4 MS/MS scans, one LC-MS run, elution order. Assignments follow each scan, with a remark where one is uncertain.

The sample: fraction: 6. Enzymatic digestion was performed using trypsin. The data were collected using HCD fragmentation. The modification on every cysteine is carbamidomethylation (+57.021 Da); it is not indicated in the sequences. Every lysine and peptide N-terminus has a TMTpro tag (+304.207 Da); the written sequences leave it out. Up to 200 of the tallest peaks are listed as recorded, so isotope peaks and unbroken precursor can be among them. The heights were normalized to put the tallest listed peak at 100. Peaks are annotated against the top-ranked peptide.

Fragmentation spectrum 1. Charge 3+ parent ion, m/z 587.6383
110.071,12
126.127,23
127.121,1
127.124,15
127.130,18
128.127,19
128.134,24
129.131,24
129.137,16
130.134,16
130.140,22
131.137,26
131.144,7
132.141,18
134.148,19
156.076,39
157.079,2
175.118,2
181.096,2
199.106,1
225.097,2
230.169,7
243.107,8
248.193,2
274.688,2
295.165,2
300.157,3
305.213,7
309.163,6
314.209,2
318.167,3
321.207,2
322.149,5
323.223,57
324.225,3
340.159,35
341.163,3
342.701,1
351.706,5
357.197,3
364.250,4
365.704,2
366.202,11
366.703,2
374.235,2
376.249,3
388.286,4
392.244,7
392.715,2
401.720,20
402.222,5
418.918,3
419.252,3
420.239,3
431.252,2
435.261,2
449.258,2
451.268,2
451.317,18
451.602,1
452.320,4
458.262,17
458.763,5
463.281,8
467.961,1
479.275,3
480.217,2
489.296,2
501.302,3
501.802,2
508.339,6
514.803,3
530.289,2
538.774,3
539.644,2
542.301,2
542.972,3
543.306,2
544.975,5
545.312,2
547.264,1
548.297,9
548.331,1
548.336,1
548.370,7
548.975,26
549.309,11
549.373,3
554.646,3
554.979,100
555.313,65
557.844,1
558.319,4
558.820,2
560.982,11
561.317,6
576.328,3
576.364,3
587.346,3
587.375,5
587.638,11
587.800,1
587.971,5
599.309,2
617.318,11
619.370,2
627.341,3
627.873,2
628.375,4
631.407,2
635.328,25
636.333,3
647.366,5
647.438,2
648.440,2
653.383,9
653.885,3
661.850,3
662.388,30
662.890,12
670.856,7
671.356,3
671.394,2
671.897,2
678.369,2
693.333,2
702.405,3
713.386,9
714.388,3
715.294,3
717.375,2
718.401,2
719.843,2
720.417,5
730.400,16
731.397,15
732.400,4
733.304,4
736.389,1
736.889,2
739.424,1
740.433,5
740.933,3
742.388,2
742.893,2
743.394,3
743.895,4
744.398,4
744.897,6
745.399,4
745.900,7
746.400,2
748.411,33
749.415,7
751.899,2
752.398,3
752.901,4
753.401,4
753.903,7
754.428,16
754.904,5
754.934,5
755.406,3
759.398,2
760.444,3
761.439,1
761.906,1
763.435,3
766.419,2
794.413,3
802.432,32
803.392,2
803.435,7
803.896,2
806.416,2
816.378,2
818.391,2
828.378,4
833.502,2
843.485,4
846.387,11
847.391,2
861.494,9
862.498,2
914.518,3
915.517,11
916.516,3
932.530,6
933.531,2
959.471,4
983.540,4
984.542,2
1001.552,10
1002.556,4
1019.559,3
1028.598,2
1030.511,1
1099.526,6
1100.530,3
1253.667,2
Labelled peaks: 126.127 = reporter, 127.121 = reporter, 127.124 = reporter, 127.130 = reporter, 128.127 = reporter, 128.134 = reporter, 129.131 = reporter, 129.137 = reporter, 130.134 = reporter, 130.140 = reporter, 131.137 = reporter, 131.144 = reporter, 132.141 = reporter, 134.148 = reporter, 305.213 = tag ion, 401.720 = y4++, 402.222 = y4++ isotope, 451.317 = y1, 452.320 = y1 isotope, 458.262 = y5++, 458.763 = y5++ isotope, 508.339 = y2, 514.803 = y6++, 554.979 = p-H3PO4+++, 555.313 = p-H3PO4+++ isotope, 715.294 = b3-H2O, 733.304 = b3, 748.411 = b4-H3PO4, 749.415 = b4-H3PO4 isotope, 802.432 = y4, 803.435 = y4 isotope, 828.378 = b4-H2O, 846.387 = b4, 847.391 = b4 isotope, 861.494 = b5-H3PO4, 862.498 = b5-H3PO4 isotope, 915.517 = y5, 916.516 = y5 isotope, 959.471 = b5, 1028.598 = y6
Interpretation: TS[Phospho]CLLFM[Oxidation]GK - possible or T[Phospho]SCLLFM[Oxidation]GK - unlikely

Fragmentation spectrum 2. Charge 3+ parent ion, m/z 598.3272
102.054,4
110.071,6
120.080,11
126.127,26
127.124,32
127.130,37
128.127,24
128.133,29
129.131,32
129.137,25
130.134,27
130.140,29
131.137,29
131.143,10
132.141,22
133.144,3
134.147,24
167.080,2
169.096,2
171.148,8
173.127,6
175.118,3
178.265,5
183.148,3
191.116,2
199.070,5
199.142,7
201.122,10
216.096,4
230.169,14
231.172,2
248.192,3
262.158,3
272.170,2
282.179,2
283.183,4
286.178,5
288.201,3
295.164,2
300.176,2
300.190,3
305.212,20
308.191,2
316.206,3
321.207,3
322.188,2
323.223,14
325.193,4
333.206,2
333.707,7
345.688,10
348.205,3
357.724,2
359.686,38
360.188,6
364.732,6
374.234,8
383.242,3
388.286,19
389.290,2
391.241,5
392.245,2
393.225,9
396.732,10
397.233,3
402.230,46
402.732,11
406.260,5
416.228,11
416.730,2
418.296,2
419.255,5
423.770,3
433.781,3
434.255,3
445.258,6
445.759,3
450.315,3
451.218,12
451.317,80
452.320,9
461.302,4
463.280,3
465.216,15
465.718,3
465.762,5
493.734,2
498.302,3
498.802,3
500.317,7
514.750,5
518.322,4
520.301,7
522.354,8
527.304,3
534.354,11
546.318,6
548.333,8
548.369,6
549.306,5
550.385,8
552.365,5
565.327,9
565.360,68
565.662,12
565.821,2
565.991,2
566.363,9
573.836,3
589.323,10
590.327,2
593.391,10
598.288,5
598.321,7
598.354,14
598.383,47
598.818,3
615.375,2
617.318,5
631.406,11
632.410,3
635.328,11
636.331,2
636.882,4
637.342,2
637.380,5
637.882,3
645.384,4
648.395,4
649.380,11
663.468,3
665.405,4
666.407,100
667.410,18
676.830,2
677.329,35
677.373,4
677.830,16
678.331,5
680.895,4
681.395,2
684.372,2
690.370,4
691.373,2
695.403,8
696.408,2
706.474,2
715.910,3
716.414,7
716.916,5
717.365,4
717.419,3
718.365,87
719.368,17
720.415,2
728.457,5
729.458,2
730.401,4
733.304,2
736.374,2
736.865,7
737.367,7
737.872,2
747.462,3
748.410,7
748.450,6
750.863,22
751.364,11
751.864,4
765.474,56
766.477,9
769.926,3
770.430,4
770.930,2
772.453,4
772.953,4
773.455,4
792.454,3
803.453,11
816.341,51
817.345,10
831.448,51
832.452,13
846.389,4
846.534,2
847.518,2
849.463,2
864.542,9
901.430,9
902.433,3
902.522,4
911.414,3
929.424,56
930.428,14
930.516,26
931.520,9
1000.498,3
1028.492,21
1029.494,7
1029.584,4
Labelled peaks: 102.054 = imm. E, 126.127 = reporter, 127.124 = reporter, 127.130 = reporter, 128.127 = reporter, 128.133 = reporter, 129.131 = reporter, 129.137 = reporter, 130.134 = reporter, 130.140 = reporter, 131.137 = reporter, 131.143 = reporter, 132.141 = reporter, 133.144 = reporter, 134.147 = reporter, 171.148 = int(VV-CO), 173.127 = int(VT-CO), 199.142 = int(VV), 201.122 = int(VT), 216.096 = int(TN), 282.179 = int(VVT-H2O), 283.183 = y2++, 300.190 = int(VVT), 305.212 = tag ion, 325.193 = y3-NH3++, 333.707 = y3++, 374.234 = y4-H2O++, 383.242 = y4++, 406.260 = b1, 423.770 = y5-H2O++, 451.317 = y1, 452.320 = y1 isotope, 463.280 = b2, 520.301 = b3, 548.333 = y2-NH3, 565.360 = y2, 565.662 = p-H3PO4+++, 565.991 = p-H3PO4+++ isotope, 589.323 = b4-H3PO4, 590.327 = b4-H3PO4 isotope, 598.321 = p+++, 648.395 = y3-H2O, 649.380 = y3-NH3, 666.407 = y3, 667.410 = y3 isotope, 718.365 = b5-H3PO4, 719.368 = b5-H3PO4 isotope, 747.462 = y4-H2O, 748.450 = y4-NH3, 765.474 = y4, 766.477 = y4 isotope, 816.341 = b5, 817.345 = b5 isotope, 831.448 = b6-H3PO4, 832.452 = b6-H3PO4 isotope, 846.534 = y5-H2O, 847.518 = y5-NH3, 864.542 = y5, 901.430 = a6, 902.433 = a6 isotope, 911.414 = b6-H2O, 929.424 = b6, 930.428 = b6 isotope, 930.516 = b7-H3PO4, 931.520 = b7-H3PO4 isotope, 1000.498 = a7, 1028.492 = b7, 1029.494 = b7 isotope, 1029.584 = b8-H3PO4
Interpretation: TGGS[Phospho]EIVVTNK - confident

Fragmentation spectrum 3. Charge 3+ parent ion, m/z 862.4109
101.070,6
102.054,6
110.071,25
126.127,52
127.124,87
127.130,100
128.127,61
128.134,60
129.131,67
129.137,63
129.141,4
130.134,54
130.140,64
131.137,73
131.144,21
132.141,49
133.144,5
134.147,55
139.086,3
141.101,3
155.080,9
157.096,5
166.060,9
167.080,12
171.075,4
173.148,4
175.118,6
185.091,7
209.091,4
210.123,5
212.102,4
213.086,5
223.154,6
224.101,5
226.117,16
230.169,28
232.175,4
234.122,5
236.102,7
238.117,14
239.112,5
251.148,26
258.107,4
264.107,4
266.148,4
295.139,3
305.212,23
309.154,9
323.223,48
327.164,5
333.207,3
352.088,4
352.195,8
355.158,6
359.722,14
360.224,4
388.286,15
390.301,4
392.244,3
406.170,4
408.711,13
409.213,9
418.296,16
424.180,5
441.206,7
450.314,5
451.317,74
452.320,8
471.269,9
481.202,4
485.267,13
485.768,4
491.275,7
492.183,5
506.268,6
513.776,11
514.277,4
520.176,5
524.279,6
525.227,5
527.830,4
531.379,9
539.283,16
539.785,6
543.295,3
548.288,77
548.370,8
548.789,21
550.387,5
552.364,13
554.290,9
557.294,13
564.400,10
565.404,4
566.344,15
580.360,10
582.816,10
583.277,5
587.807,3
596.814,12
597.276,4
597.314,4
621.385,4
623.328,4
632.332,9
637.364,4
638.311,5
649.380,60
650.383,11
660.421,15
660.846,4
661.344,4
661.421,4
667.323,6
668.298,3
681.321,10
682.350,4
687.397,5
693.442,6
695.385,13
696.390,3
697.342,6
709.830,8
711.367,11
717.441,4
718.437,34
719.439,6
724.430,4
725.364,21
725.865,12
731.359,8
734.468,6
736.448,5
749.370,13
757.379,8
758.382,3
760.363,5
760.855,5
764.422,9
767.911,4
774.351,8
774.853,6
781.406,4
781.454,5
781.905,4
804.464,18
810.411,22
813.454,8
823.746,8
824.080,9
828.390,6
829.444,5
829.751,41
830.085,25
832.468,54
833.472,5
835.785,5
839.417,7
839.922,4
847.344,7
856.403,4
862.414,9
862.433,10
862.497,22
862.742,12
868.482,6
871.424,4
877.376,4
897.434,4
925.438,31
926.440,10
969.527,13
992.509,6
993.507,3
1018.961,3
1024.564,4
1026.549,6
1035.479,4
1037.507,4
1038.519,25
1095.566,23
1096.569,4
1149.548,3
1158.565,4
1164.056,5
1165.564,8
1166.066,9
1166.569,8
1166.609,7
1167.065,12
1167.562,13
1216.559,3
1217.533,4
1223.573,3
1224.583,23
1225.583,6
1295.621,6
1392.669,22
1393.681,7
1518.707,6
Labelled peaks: 102.054 = imm. E, 110.071 = imm. H, 126.127 = reporter, 127.124 = reporter, 127.130 = reporter, 128.127 = reporter, 128.134 = reporter, 129.131 = reporter, 129.137 = reporter, 129.141 = reporter, 130.134 = reporter, 130.140 = reporter, 131.137 = reporter, 131.144 = reporter, 132.141 = reporter, 133.144 = reporter, 134.147 = reporter, 226.117 = int(PAG), 258.107 = int(AGE), 305.212 = tag ion, 355.158 = int(PAGE), 390.301 = a1, 418.296 = b1, 451.317 = y1, 452.320 = y1 isotope, 485.267 = b6++, 485.768 = b6++ isotope, 513.776 = b7++, 514.277 = b7++ isotope, 531.379 = b2, 548.288 = b8-H3PO4++, 548.789 = b8-H3PO4++ isotope, 566.344 = y2, 596.814 = b9-H3PO4++, 597.276 = b8++, 597.314 = b9-H3PO4++ isotope, 632.332 = b10-H3PO4++, 660.421 = b3, 660.846 = b11-H3PO4++, 661.344 = b11-H3PO4++ isotope, 661.421 = b3 isotope, 681.321 = b10++, 695.385 = y3, 696.390 = y3 isotope, 709.830 = b11++, 717.441 = b4, 725.364 = b12-H3PO4++, 725.865 = b12-H3PO4++ isotope, 774.351 = b12++, 774.853 = b12++ isotope, 810.411 = y4, 828.390 = y13-H3PO4++, 829.751 = p-H3PO4+++, 830.085 = p-H3PO4+++ isotope, 832.468 = b5, 833.472 = b5 isotope, 839.417 = b14-H3PO4++, 839.922 = b14-H3PO4++ isotope, 856.403 = p-H2O+++, 862.414 = p+++, 862.742 = p+++ isotope, 877.376 = y13++, 925.438 = y5, 926.440 = y5 isotope, 969.527 = b6, 1018.961 = b17-H3PO4++, 1026.549 = b7, 1035.479 = y17-H3PO4++, 1038.519 = y6, 1095.566 = b8-H3PO4, 1096.569 = b8-H3PO4 isotope, 1149.548 = y7-H2O, 1224.583 = y8, 1225.583 = y8 isotope, 1295.621 = y9, 1392.669 = y10, 1393.681 = y10 isotope, 1518.707 = y12-H3PO4
Interpretation: ILEGDHGS[Phospho]PAGEIDDEDK - confident

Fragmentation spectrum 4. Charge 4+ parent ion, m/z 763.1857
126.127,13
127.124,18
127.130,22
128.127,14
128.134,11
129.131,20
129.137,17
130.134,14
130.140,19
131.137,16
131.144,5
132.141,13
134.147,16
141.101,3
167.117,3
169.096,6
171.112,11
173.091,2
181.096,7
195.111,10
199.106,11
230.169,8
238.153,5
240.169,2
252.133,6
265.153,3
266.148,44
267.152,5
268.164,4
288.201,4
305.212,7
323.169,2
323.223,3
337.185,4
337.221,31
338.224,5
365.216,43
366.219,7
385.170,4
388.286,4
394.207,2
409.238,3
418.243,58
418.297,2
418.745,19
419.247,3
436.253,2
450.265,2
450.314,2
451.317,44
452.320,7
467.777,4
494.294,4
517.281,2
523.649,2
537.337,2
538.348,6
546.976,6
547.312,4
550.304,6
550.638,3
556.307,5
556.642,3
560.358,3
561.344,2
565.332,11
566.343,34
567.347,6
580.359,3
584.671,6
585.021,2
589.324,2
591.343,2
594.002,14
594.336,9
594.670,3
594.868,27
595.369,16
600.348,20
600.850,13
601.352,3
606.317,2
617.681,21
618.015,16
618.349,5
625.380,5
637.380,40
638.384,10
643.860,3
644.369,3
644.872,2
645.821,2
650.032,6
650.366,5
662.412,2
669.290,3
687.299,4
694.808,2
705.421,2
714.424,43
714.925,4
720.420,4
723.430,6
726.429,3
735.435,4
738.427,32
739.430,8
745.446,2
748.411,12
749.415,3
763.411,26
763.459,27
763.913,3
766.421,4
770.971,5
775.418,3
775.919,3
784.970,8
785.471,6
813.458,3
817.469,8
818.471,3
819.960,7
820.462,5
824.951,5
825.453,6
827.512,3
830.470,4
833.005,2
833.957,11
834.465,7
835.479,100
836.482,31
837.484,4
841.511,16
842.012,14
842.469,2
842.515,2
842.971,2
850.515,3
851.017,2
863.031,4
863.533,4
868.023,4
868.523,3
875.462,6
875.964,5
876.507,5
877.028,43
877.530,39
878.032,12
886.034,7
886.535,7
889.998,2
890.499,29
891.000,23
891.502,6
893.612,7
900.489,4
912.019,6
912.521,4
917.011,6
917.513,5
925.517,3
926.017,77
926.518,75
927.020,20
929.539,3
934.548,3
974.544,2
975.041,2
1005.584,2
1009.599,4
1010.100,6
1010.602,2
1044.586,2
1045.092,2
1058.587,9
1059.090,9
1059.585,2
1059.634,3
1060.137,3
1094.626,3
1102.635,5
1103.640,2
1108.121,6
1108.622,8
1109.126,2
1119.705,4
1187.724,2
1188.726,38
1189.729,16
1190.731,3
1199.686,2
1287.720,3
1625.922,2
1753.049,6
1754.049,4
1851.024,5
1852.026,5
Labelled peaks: 126.127 = reporter, 127.124 = reporter, 127.130 = reporter, 128.127 = reporter, 128.134 = reporter, 129.131 = reporter, 129.137 = reporter, 130.134 = reporter, 130.140 = reporter, 131.137 = reporter, 131.144 = reporter, 132.141 = reporter, 134.147 = reporter, 141.101 = int(AP-CO), 167.117 = int(PP-CO), 169.096 = int(AP), 171.112 = int(AV), 173.091 = int(TA), 181.096 = int(PT-H2O), 195.111 = int(PP), 199.106 = int(PT), 266.148 = int(APP), 267.152 = int(APP) isotope, 268.164 = int(PAV), 305.212 = tag ion, 337.185 = int(APPA), 365.216 = int(PPAV), 366.219 = int(PPAV) isotope, 385.170 = int(PTAD), 409.238 = y5-H2O++, 418.243 = y5++, 418.745 = y5++ isotope, 419.247 = y5++ 2nd isotope, 451.317 = y1, 452.320 = y1 isotope, 467.777 = y6++, 494.294 = y7-H2O++, 556.307 = b9+++, 556.642 = b9+++ isotope, 560.358 = b4++, 565.332 = int(PPSVLA), 566.343 = y2, 567.347 = y2 isotope, 591.343 = y9-H2O++, 594.002 = b10+++, 594.336 = b10+++ isotope, 594.670 = b10+++ 2nd isotope, 594.868 = b5-H3PO4++, 595.369 = b5-H3PO4++ isotope, 600.348 = y9++, 600.850 = y9++ isotope, 601.352 = y9++ 2nd isotope, 617.681 = b11+++, 618.015 = b11+++ isotope, 618.349 = b11+++ 2nd isotope, 637.380 = y3, 638.384 = y3 isotope, 643.860 = b5++, 650.032 = b12+++, 650.366 = b12+++ isotope, 720.420 = y4-H2O, 735.435 = b8-H3PO4++, 738.427 = y4, 739.430 = y4 isotope, 775.418 = b8-H2O++, 775.919 = b8-H2O++ isotope, 784.970 = b9-H3PO4++, 785.471 = b9-H3PO4++ isotope, 817.469 = y5-H2O, 818.471 = y5-H2O isotope, 824.951 = b9-H2O++, 825.453 = b9-H2O++ isotope, 833.957 = b9++, 834.465 = b9++ isotope, 835.479 = y5, 836.482 = y5 isotope, 837.484 = y5 2nd isotope, 841.511 = b10-H3PO4++, 842.012 = b10-H3PO4++ isotope, 842.515 = b10-H3PO4++ 2nd isotope, 877.028 = b11-H3PO4++, 877.530 = b11-H3PO4++ isotope, 878.032 = b11-H3PO4++ 2nd isotope, 890.499 = b10++, 891.000 = b10++ isotope, 891.502 = b10++ 2nd isotope, 893.612 = b2, 917.011 = b11-H2O++, 917.513 = b11-H2O++ isotope, 926.017 = b11++, 926.518 = b11++ isotope, 927.020 = b11++ 2nd isotope, 934.548 = y6, 974.544 = b12++, 975.041 = b12++ isotope, 1005.584 = y7, 1009.599 = b14-H3PO4++, 1010.100 = b14-H3PO4++ isotope, 1010.602 = b14-H3PO4++ 2nd isotope, 1058.587 = b14++, 1059.090 = b14++ isotope, 1059.585 = b14++ 2nd isotope, 1102.635 = y8, 1103.640 = y8 isotope, 1108.121 = b15++, 1108.622 = b15++ isotope, 1109.126 = b15++ 2nd isotope, 1119.705 = b4, 1188.726 = b5-H3PO4, 1189.729 = b5-H3PO4 isotope, 1190.731 = b5-H3PO4 2nd isotope, 1199.686 = y9, 1753.049 = b11-H3PO4, 1754.049 = b11-H3PO4 isotope, 1851.024 = b11, 1852.026 = b11 isotope
Interpretation: KRPES[Phospho]PPSVLAPPAVPTADK - confident